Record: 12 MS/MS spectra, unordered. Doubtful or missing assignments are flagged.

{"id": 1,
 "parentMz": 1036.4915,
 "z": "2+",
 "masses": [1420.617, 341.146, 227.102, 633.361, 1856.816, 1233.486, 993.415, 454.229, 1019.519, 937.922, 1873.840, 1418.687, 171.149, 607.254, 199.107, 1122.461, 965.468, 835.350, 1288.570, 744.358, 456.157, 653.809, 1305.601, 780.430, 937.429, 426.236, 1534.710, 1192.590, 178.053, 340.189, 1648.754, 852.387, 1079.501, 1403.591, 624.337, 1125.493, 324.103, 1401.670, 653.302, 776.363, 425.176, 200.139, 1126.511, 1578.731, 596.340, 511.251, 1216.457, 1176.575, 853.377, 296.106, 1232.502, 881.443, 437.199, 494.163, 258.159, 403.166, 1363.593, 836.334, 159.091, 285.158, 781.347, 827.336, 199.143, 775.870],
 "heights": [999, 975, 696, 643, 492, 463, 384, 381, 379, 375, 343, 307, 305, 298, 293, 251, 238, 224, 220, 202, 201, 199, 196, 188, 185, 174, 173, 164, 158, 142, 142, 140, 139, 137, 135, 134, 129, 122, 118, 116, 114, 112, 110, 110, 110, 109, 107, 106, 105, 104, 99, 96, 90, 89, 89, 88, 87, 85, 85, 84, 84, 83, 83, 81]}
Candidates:
- VVPENLGLQEGTHELC[Carbamidomethyl]YN [0.90]
Modifications: carbamidomethylation on C16 | Precursor mass error: +0.2 ppm | Organism: Mus musculus
Assigned peaks:
m/z 171.15: a2
m/z 199.14: b2
m/z 285.16: internal NLG
m/z 341.15: internal PEN
m/z 403.17: internal ELC[Carbamidomethyl]
m/z 425.18: internal EGTH
m/z 454.23: internal PENL
m/z 456.16: y3
m/z 511.25: internal PENLG
m/z 624.34: internal PENLGL
m/z 835.35: y6
m/z 937.43: y16^2
m/z 937.92: y16^2 M+1
m/z 993.42: y8
m/z 1122.46: y9
m/z 1232.50: y10-H2O
m/z 1233.49: y10-NH3
m/z 1363.59: y11
m/z 1403.59: y12-NH3
m/z 1420.62: y12
m/z 1856.82: y16-NH3
m/z 1873.84: y16

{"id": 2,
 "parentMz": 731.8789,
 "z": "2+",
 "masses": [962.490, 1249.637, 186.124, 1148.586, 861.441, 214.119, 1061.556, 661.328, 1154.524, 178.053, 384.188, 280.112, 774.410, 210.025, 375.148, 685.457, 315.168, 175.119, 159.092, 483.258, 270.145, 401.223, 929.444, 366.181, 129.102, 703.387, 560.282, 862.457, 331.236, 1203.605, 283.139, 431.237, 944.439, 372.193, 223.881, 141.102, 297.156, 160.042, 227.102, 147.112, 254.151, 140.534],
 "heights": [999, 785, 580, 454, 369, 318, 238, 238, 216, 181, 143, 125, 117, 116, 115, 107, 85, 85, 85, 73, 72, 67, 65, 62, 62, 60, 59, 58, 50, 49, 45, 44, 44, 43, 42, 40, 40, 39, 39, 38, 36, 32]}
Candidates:
- NVTSVTSLTT[Formyl]QQR [0.85]
Modifications: formylation on T10 | Precursor mass error: +0.6 ppm | Organism: Mus musculus
Assigned peaks:
m/z 175.12: y1
m/z 186.12: a2
m/z 214.12: b2
m/z 297.16: b3-H2O
m/z 315.17: b3
m/z 384.19: b4-H2O
m/z 431.24: y3
m/z 483.26: b5-H2O
m/z 560.28: y4
m/z 661.33: y5
m/z 774.41: y6
m/z 861.44: y7
m/z 962.49: y8
m/z 1061.56: y9
m/z 1148.59: y10
m/z 1249.64: y11

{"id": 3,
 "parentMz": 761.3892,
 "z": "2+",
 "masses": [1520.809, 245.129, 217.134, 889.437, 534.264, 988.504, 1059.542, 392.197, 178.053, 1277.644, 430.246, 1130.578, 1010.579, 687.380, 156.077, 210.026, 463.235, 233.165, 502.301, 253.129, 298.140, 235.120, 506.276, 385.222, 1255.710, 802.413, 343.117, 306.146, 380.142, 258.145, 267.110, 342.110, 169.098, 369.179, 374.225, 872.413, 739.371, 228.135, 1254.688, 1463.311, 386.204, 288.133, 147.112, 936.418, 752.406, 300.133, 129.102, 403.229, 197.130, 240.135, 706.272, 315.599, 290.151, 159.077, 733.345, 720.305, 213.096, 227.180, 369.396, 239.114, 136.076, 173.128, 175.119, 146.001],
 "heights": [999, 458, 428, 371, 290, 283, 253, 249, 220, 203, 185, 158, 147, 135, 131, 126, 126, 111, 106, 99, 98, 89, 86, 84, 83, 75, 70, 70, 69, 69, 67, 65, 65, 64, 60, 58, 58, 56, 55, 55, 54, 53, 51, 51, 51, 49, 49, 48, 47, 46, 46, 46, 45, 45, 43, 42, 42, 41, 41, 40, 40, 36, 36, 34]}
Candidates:
- PFFAAVSDGQVQQK [0.99]
Modifications: none | Precursor mass error: +1.0 ppm | Organism: Mus musculus
Assigned peaks:
m/z 129.10: y1-H2O
m/z 147.11: y1
m/z 217.13: a2
m/z 228.14: internal QV
m/z 245.13: b2
m/z 258.15: y2-NH3
m/z 290.15: internal FAA
m/z 385.22: y3-H2O
m/z 386.20: y3-NH3
m/z 392.20: b3
m/z 403.23: y3
m/z 463.24: b4
m/z 502.30: y4
m/z 506.28: a5
m/z 534.26: b5
m/z 687.38: y6
m/z 802.41: y7
m/z 872.41: y8-NH3
m/z 889.44: y8
m/z 988.50: y9
m/z 1059.54: y10
m/z 1130.58: y11
m/z 1277.64: y12

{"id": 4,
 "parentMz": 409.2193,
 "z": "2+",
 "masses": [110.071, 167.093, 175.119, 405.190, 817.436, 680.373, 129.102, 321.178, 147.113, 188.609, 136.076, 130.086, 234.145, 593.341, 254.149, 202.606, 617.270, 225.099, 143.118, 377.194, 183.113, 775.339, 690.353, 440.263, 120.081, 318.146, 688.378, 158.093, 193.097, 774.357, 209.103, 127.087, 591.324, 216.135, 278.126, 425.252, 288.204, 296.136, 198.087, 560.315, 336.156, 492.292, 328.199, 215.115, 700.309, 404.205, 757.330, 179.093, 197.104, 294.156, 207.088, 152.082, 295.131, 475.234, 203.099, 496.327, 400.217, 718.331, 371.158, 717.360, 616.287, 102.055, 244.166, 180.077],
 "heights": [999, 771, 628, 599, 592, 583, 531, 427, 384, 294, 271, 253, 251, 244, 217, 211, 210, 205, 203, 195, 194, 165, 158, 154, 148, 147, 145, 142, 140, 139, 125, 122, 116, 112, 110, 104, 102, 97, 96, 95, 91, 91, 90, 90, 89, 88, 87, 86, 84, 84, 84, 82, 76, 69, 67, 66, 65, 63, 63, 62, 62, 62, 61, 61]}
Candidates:
- HSTFIGR [0.95]
Modifications: none | Precursor mass error: -0.2 ppm | Organism: Mus musculus
Assigned peaks:
m/z 110.07: H immonium
m/z 120.08: F immonium
m/z 158.09: y1-NH3
m/z 175.12: y1
m/z 197.10: a2
m/z 207.09: b2-H2O
m/z 215.12: y2-NH3
m/z 225.10: b2
m/z 318.15: internal STF-H2O
m/z 328.20: y3-NH3
m/z 336.16: internal STF
m/z 400.22: parent-H2O^2
m/z 492.29: y4
m/z 593.34: y5
m/z 680.37: y6
m/z 817.44: parent

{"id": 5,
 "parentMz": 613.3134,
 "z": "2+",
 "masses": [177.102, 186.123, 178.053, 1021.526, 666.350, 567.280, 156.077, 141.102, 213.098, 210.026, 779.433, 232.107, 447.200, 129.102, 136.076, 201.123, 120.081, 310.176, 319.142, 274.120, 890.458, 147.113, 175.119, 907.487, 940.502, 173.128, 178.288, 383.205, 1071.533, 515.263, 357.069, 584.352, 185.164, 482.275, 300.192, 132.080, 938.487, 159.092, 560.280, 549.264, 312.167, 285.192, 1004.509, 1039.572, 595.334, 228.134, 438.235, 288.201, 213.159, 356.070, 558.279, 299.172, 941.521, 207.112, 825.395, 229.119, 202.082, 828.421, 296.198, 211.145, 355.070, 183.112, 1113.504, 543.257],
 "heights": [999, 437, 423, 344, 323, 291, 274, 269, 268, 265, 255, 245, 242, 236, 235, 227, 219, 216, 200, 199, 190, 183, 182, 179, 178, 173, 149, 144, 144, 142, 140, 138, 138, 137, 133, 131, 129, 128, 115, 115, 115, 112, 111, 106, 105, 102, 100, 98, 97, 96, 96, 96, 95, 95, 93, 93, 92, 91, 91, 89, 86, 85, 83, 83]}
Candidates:
- [Carbamidomethyl]-FNQLVEQYK [0.85]
Modifications: carbamidomethylation on the N-terminus | Precursor mass error: -1.3 ppm | Organism: Mus musculus
Assigned peaks:
m/z 120.08: F immonium
m/z 129.10: y1-H2O
m/z 136.08: Y immonium
m/z 147.11: y1
m/z 177.10: a1
m/z 310.18: y2
m/z 319.14: b2
m/z 438.24: y3
m/z 447.20: b3
m/z 543.26: b4-NH3
m/z 549.26: y4-H2O
m/z 560.28: b4
m/z 567.28: y4
m/z 666.35: y5
m/z 779.43: y6
m/z 890.46: y7-NH3
m/z 907.49: y7
m/z 1004.51: y8-NH3
m/z 1021.53: y8

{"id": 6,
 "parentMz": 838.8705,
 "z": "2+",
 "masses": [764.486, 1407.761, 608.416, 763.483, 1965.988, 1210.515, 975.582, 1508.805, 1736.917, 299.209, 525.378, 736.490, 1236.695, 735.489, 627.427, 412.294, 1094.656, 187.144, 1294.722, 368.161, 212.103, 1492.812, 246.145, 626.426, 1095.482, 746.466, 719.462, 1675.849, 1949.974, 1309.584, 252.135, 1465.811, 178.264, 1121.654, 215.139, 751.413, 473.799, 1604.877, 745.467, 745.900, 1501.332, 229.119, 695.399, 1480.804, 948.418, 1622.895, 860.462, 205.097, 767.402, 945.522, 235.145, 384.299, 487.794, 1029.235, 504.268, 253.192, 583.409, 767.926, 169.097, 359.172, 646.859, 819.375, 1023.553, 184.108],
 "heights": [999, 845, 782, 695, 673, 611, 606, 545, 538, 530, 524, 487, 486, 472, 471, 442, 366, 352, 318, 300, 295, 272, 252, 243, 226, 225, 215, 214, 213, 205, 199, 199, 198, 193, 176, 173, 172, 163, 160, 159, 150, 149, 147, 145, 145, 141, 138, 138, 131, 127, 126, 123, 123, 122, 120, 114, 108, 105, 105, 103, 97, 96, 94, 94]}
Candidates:
- FGYVDFES[Formyl]AEDLEK [0.40]
Assigned peaks:
m/z 205.10: b2
m/z 368.16: b3
m/z 504.27: y4
m/z 819.38: y7
m/z 948.42: y8
m/z 1095.48: y9
m/z 1210.52: y10
m/z 1309.58: y11

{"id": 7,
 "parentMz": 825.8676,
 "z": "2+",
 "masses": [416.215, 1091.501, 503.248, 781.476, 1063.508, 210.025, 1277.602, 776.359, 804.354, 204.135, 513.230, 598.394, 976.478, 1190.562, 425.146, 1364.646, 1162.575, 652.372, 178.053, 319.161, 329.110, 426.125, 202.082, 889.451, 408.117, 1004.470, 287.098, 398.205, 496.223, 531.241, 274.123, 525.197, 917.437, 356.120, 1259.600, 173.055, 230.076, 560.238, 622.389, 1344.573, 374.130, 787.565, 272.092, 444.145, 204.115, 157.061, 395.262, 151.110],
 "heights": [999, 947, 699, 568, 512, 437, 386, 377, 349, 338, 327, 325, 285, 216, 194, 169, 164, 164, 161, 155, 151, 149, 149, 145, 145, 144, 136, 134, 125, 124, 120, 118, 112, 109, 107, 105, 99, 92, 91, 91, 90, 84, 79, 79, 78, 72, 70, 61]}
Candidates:
- GDNSSVSSLC[Carbamidomethyl]IS[Formyl]PDGK [0.25]
- GDNSSVSS[Formyl]LC[Carbamidomethyl]ISPDGK [0.25]
- GDNSSVS[Formyl]SLC[Carbamidomethyl]ISPDGK [0.20]
- GDNSS[Formyl]VSSLC[Carbamidomethyl]ISPDGK [0.20]
Organism: Mus musculus
Assigned peaks (best match):
m/z 173.06: b2
m/z 202.08: internal NS
m/z 204.14: y2
m/z 230.08: internal DN
m/z 274.12: internal LC[Carbamidomethyl]
m/z 287.10: b3
m/z 319.16: y3
m/z 356.12: b4-H2O
m/z 374.13: b4
m/z 398.21: y4-H2O
m/z 416.22: y4
m/z 513.23: y5-H2O
m/z 531.24: y5
m/z 804.35: y7
m/z 917.44: y8
m/z 1004.47: y9
m/z 1091.50: y10
m/z 1190.56: y11
m/z 1259.60: y12-H2O
m/z 1277.60: y12
m/z 1364.65: y13

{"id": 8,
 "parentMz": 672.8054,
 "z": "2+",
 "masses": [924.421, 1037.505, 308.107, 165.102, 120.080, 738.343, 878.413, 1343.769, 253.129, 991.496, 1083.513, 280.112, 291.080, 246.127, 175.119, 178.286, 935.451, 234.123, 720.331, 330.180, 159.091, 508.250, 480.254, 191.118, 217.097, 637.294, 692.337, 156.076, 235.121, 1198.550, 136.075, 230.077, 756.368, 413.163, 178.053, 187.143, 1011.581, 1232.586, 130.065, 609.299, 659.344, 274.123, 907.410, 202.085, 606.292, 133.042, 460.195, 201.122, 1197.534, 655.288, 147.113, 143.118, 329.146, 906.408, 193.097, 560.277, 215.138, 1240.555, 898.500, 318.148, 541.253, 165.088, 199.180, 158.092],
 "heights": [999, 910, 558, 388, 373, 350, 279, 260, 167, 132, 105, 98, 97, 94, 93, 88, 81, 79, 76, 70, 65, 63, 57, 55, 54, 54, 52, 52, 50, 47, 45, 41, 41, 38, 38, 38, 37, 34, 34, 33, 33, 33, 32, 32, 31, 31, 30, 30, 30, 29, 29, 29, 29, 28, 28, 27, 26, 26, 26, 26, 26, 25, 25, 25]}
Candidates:
- FC[Carbamidomethyl]IWTES[Formyl]AFR [0.65]
- FC[Carbamidomethyl]IWT[Formyl]ESAFR [0.20]
Organism: Mus musculus
Assigned peaks (best match):
m/z 120.08: F immonium
m/z 133.04: C(cam) immonium
m/z 158.09: y1-NH3
m/z 159.09: W immonium
m/z 175.12: y1
m/z 246.13: internal C[Carbamidomethyl]I-CO
m/z 274.12: internal C[Carbamidomethyl]I
m/z 280.11: a2
m/z 308.11: b2
m/z 508.25: y4
m/z 637.29: y5
m/z 720.33: y6-H2O
m/z 738.34: y6
m/z 906.41: y7-H2O
m/z 907.41: y7-H2O M+1
m/z 924.42: y7
m/z 1037.51: y8
m/z 1197.53: y9

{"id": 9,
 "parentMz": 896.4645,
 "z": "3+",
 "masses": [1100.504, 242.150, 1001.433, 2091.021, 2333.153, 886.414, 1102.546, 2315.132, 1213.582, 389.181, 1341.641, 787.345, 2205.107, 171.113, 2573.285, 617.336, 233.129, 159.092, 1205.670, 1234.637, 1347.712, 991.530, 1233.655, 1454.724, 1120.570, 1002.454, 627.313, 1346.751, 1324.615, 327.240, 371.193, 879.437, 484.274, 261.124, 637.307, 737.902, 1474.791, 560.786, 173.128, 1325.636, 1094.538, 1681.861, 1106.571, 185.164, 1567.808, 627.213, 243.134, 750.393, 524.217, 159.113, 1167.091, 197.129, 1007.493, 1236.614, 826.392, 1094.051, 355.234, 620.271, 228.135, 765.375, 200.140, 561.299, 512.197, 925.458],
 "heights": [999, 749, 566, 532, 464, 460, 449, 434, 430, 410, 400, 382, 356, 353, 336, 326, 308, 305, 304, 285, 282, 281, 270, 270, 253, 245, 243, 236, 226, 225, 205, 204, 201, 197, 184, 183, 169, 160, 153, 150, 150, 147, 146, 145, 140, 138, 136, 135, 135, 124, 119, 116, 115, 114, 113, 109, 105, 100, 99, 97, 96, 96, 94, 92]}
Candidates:
- IGALELSANHNILQIVDVC[Carbamidomethyl]HDVEK [0.99]
Modifications: carbamidomethylation on C19 | Precursor mass error: -1.2 ppm | Organism: Mus musculus
Assigned peaks:
m/z 171.11: b2
m/z 200.14: internal NI-CO
m/z 228.14: internal NI
m/z 242.15: b3
m/z 243.13: internal LE
m/z 327.24: a4
m/z 355.23: b4
m/z 371.19: internal GALE
m/z 484.27: b5
m/z 560.79: b11^2
m/z 617.34: b12^2
m/z 627.31: y5
m/z 737.90: b14^2
m/z 787.35: y6
m/z 886.41: y7
m/z 1001.43: y8
m/z 1094.05: y19-NH3^2
m/z 1100.50: y9
m/z 1102.55: y19^2
m/z 1120.57: b11
m/z 1167.09: y20^2
m/z 1213.58: y10
m/z 1233.66: b12
m/z 1324.62: y11-NH3
m/z 1341.64: y11
m/z 1346.75: b13
m/z 1454.72: y12
m/z 1474.79: b14
m/z 1567.81: y13
m/z 1681.86: y14
m/z 2091.02: y18
m/z 2315.13: y20-H2O
m/z 2333.15: y20

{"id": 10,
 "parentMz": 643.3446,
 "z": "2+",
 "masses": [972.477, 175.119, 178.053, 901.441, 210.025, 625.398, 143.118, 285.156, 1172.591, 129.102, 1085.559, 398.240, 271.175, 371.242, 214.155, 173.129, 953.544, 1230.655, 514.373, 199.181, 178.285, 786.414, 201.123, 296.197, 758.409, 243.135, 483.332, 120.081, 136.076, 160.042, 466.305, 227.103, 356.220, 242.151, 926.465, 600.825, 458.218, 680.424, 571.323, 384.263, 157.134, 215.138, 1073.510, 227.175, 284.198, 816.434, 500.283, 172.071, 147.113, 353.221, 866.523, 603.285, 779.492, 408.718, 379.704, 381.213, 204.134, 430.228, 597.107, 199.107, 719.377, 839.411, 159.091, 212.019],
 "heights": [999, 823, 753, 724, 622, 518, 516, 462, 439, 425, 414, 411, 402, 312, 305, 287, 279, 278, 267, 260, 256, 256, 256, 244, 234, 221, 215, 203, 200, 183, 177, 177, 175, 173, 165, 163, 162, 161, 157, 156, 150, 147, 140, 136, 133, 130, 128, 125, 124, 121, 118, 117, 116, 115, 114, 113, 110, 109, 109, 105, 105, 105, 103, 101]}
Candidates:
- ISLAS[Formyl]SQAEPVR [0.85]
Modifications: formylation on S5 | Precursor mass error: +5.6 ppm | Organism: Mus musculus
Assigned peaks:
m/z 173.13: a2
m/z 175.12: y1
m/z 201.12: b2
m/z 296.20: b3-H2O
m/z 371.24: y3
m/z 500.28: y4
m/z 571.32: y5
m/z 901.44: y8
m/z 972.48: y9
m/z 1085.56: y10
m/z 1172.59: y11

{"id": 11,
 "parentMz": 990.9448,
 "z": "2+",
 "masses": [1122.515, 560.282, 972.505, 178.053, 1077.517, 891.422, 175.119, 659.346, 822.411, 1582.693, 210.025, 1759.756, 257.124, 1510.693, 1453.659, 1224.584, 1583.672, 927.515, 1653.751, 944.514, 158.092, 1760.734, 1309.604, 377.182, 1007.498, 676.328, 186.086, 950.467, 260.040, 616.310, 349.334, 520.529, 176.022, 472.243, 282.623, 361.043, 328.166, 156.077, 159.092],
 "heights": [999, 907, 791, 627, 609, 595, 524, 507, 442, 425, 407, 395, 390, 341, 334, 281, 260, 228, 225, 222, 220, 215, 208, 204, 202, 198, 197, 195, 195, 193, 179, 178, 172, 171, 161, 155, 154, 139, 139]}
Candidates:
- AANAAENDFSVSQAEVS[Formyl]SR [0.45]
- AANAAENDFSVSQAEVSS[Formyl]R [0.45]
Organism: Mus musculus
Assigned peaks (best match):
m/z 158.09: y1-NH3
m/z 175.12: y1
m/z 257.12: b3
m/z 328.17: b4
m/z 377.18: y3
m/z 676.33: y6
m/z 891.42: y8
m/z 1077.52: y10
m/z 1224.58: y11
m/z 1453.66: y13
m/z 1582.69: y14
m/z 1653.75: y15

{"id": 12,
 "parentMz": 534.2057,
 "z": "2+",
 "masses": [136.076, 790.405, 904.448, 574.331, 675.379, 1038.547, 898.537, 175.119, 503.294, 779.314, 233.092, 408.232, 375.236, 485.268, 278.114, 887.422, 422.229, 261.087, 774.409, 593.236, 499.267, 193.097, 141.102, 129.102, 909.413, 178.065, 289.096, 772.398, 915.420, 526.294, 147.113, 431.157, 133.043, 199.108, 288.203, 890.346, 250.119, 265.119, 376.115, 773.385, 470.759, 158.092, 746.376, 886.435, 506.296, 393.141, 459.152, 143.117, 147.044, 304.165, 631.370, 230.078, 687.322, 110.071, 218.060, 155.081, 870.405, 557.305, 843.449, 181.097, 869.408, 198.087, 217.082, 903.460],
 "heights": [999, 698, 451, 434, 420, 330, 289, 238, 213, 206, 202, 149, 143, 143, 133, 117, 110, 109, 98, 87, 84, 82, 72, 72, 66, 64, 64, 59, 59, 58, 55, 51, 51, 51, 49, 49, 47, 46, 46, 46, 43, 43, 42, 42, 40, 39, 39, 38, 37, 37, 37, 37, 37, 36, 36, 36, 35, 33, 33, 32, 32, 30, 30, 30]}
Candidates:
- C[Carbamidomethyl]QWC[Carbamidomethyl]EER [0.50]
Assigned peaks:
m/z 133.04: a1
m/z 158.09: y1-NH3
m/z 175.12: y1
m/z 289.10: b2
m/z 304.17: y2
m/z 593.24: y4
m/z 779.31: y5
m/z 890.35: y6-NH3

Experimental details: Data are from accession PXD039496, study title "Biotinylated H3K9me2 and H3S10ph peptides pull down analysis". Species of origin: Mus musculus. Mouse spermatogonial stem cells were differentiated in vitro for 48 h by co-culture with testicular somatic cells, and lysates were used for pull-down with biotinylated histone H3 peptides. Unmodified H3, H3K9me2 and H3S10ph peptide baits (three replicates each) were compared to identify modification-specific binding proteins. Peptides were generated by digestion with trypsin. The instrument used was Orbitrap Fusion Lumos. Multiply charged fragments may be listed at their singly charged m/z, since the data were charge-deconvoluted.